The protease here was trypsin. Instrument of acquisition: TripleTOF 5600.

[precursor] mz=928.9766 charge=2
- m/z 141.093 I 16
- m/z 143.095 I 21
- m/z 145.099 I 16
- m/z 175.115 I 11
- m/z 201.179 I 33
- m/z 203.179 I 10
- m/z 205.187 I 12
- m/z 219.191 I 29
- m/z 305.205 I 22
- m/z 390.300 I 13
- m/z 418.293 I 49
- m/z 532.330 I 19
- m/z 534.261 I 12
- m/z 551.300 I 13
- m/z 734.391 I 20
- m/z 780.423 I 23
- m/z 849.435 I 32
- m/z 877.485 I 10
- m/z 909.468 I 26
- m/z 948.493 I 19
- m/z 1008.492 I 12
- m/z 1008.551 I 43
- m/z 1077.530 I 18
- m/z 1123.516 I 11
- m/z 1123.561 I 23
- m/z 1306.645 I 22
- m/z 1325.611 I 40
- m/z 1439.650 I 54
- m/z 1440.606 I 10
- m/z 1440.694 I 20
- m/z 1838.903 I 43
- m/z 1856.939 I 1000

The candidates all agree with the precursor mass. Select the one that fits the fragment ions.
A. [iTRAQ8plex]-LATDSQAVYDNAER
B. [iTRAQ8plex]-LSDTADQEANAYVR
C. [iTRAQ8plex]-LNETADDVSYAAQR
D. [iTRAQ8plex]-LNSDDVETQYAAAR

Choose D, [iTRAQ8plex]-LNSDDVETQYAAAR.

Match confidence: 0.99
Peak annotations: 1439.65: y13; 418.29: b1; 1325.61: y12; 849.44: b5; 1306.65: b9; 734.39: b4; 948.49: b6; 532.33: b2; 1077.53: b7; 390.30: a1; 551.30: y5; 534.26: y5-NH3; 1008.49: y9; 1123.52: y10